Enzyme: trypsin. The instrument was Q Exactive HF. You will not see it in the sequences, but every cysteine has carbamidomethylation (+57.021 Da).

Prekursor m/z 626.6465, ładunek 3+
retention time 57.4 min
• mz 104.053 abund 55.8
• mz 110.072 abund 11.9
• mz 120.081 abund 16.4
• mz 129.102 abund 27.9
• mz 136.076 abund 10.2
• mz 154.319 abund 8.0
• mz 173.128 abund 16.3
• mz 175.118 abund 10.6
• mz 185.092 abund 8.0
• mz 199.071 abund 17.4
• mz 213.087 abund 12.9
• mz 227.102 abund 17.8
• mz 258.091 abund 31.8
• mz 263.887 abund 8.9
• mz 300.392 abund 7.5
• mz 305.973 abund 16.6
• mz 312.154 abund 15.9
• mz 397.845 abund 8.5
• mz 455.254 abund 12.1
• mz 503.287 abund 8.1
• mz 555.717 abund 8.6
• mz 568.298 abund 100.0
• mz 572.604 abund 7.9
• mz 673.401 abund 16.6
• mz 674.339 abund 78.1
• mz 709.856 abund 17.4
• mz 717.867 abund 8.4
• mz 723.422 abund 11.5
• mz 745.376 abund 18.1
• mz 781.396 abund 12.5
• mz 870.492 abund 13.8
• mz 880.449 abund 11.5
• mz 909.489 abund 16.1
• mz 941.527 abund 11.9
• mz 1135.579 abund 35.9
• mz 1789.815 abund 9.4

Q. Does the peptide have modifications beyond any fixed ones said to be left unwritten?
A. The answer is no.

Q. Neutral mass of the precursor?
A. Subtract 1.00728 from the m/z and multiply the result by 3: 1876.918 Da.

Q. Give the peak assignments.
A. 175.118 is y1+, 503.287 is y4+, 781.396 is y6+, 909.489 is y7+, 455.254 is y7++, 1135.579 is y9+, 568.298 is y9++, 674.339 is y11++, 709.856 is y12++, 745.376 is y13++, 258.091 is b3-H2O+, 185.092 is int. PD-CO, 213.087 is int. PD, 227.102 is int. PE, 104.053 is M immonium, 120.081 is F immonium

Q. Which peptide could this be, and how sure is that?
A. GSMIAAPDPEKMFQLSR
Match confidence: 99%

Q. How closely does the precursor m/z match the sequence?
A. Referenced to the computed m/z of 626.6465, the error is +0.1 ppm.